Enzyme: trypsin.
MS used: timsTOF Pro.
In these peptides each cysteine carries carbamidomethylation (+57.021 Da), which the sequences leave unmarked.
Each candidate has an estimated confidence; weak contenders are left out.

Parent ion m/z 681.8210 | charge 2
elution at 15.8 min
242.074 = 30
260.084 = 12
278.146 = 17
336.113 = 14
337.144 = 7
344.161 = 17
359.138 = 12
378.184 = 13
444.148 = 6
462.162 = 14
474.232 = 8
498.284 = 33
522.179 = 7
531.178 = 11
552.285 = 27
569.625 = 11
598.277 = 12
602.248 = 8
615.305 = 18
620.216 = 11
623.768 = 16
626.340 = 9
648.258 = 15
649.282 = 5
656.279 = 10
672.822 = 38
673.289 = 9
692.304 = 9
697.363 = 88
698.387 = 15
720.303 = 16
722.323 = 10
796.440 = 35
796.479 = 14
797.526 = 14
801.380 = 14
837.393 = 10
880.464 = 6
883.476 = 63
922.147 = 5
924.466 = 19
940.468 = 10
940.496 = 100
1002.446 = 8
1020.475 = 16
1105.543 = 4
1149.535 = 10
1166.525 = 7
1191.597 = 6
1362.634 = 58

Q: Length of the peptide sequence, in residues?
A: Length: 13 residues.

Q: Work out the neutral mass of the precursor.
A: (m/z − 1.00728) × 2 = 1361.627 Da.

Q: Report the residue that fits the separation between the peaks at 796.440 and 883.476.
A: Delta = 87.036; match: serine (S) (residue mass 87.032).

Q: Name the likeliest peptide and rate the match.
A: DGSYGSVAQHSVR (99%)

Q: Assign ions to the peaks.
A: 242.074 (b3-H2O), 260.084 (b3), 462.162 (b5-H2O), 498.284 (y4), 552.285 (y10++), 615.305 (y12-H2O++), 626.340 (y5), 648.258 (b7-H2O), 672.822 (precursor-H2O++), 697.363 (y6), 796.440 (y7), 883.476 (y8), 940.496 (y9), 1002.446 (b10), 1362.634 (precursor)

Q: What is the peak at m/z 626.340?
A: That peak, m/z 626.340, is y5: the last 5 residues (QHSVR), charge 1+.